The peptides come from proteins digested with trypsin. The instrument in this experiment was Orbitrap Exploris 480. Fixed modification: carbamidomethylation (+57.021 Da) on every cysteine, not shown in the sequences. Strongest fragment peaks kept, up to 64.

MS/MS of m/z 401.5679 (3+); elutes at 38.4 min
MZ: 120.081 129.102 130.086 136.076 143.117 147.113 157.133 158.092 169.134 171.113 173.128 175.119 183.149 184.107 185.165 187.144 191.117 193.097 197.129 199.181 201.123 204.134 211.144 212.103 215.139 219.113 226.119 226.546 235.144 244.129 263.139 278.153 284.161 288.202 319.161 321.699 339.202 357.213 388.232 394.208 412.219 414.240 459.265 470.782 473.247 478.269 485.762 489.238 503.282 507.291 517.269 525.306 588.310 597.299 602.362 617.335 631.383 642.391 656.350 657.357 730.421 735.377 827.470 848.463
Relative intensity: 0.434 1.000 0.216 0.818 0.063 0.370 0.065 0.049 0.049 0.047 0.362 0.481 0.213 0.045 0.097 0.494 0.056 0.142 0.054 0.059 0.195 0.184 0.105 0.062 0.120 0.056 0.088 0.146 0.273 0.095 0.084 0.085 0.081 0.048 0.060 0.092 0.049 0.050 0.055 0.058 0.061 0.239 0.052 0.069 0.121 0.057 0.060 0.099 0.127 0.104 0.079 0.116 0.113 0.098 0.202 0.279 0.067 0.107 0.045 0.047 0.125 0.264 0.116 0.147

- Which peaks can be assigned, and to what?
  175.119  y1 +R
489.238  y4 +ANE
617.335  y5 +K
730.421  y6 +I
827.470  y7 +P
414.240  y7(2+)
470.782  y8(2+) +L
263.139  b2 +YV
158.092  y1-NH3
235.144  a2
136.076  immonium Y

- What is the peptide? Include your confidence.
  YVLPIKANER (99%)

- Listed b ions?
  b2.